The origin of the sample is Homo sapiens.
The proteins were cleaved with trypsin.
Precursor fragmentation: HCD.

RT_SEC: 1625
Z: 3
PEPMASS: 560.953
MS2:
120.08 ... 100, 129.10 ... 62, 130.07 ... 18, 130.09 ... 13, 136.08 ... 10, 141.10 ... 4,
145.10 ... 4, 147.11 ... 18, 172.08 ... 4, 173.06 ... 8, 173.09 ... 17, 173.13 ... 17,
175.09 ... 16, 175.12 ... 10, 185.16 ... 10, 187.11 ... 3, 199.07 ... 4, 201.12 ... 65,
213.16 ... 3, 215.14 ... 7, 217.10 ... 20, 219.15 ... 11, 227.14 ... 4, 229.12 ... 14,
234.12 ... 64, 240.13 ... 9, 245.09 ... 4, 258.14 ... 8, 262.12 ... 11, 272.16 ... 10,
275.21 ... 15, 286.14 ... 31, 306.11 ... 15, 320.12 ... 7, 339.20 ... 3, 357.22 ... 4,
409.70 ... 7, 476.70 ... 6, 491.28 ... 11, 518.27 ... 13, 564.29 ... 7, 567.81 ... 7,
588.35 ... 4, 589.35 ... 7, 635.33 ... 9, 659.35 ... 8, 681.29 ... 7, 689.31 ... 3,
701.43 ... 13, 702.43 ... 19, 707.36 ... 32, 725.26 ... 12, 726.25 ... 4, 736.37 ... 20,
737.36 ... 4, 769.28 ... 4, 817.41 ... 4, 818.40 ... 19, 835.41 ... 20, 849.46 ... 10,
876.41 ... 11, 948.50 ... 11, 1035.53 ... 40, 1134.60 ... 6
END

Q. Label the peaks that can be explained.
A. 120.08: immonium F | 129.10: y1-H2O | 130.09: y1-NH3 | 147.11: y1 | 173.06: int. GD | 173.13: int. SI-CO | 185.16: int. LV-CO | 187.11: int. VS | 201.12: int. SI | 213.16: int. LV | 229.12: int. DL | 234.12: a2 | 240.13: int. EK-H2O | 245.09: b2-NH3 | 258.14: int. EK | 262.12: b2 | 275.21: y2 | 286.14: int. GDL | 320.12: int. FGD | 491.28: y4 | 518.27: y9^2 | 567.81: y10^2 | 707.36: y6 | 817.41: y7-H2O | 818.40: y7-NH3 | 835.41: y7 | 948.50: y8 | 1035.53: y9 | 1134.60: y10

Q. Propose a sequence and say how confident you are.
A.
1) NFGDLVSIQSESEKK (99%)